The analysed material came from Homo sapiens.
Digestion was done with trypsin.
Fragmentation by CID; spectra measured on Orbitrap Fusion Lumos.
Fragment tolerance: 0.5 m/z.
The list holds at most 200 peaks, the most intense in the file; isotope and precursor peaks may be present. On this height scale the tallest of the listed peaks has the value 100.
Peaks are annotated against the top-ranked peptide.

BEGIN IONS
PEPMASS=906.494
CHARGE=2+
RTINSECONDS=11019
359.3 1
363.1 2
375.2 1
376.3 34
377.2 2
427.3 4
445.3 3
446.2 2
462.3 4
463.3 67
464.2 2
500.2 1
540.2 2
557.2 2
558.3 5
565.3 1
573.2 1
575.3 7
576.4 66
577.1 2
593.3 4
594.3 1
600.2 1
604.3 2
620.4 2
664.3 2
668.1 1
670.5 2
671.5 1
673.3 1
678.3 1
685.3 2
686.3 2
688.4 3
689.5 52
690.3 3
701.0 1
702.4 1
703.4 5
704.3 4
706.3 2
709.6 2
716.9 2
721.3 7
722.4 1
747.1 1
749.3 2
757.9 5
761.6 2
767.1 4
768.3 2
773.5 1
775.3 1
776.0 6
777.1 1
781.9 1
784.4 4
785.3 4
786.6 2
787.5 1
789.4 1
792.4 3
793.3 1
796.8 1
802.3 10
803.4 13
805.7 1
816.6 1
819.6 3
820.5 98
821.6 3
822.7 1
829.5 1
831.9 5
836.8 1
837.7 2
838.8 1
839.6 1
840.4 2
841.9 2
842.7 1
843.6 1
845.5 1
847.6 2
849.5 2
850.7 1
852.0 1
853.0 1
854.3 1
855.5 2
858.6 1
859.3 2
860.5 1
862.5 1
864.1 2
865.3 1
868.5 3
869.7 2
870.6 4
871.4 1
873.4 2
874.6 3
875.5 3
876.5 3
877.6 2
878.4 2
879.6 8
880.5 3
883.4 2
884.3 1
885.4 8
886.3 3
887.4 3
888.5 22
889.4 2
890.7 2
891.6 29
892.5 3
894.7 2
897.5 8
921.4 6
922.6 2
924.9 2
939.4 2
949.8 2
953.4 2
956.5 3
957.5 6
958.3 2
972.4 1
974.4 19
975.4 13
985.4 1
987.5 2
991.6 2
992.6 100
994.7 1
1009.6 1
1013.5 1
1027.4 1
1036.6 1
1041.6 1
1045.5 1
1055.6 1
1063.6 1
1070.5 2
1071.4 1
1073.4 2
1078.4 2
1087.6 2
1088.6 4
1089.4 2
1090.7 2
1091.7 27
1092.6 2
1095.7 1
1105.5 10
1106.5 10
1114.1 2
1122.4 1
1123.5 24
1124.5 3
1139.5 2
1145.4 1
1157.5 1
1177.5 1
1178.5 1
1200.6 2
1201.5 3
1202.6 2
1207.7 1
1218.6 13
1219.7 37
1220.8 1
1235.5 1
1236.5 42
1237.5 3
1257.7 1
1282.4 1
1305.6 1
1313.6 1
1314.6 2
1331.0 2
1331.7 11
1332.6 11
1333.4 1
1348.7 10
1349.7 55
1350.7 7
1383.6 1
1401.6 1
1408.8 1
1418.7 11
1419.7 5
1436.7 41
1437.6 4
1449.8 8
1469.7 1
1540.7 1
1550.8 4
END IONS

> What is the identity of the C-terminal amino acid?
K (lysine).

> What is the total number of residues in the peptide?
Its length is 14 residues.

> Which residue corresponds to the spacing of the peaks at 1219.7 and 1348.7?
Taking the difference yields 129.0, in agreement with glutamate (E), residue mass 129.0.

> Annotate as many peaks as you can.
y1 +K[+229.1629] (376.3) | y2 +S (463.3) | y3 +L (576.4) | y4 +L (689.5) | y5 +M (820.5) | y6 +A (891.6) | y7 +T (992.6) | y8 +V (1091.7) | y9 +Q (1219.7) | y10 +E (1348.7) | y11 +T (1449.8) | y12 +T (1550.8) | b3 +NFT (363.1) | b5 +TE (593.3) | b6 +Q (721.3) | b8 +VT (921.4) | b10 +AM (1123.5) | b11 +L (1236.5) | b12 +L (1349.7) | b13 +S (1436.7) | y2-H2O (445.3) | y3-H2O (558.3) | y6-H2O (873.4) | y6-NH3 (874.6) | b5-H2O (575.3) | b6-H2O (703.4) | b7-H2O (802.3) | b7-NH3 (803.4) | b9-H2O (974.4) | b10-H2O (1105.5) | b10-NH3 (1106.5) | b11-H2O (1218.6) | b12-NH3 (1332.6) | b13-H2O (1418.7) | a7 (792.4) | b12-H2O or y10-NH3 (1331.7) | prec-H2O^2+ (897.5) | y1 iso1 (377.2) | b5 iso1 (594.3) | b6 iso1 (722.4) | y5 iso1 (821.6) | y6 iso1 (892.5) | b8 iso1 (922.6) | y8 iso1 (1092.6) | b10 iso1 (1124.5) | y9 iso1 (1220.8) | b11 iso1 (1237.5) | b12 iso1 (1350.7) | b13 iso1 (1437.6)

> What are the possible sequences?
NFTTEQVTAMLLSK[+229.1629] [0.99]

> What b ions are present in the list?
b3, b5, b6, b8, b10, b11, b12 and b13.

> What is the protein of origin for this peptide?
Heat shock 70 kDa protein 4 (HSPA4, P34932), residues 111 to 124.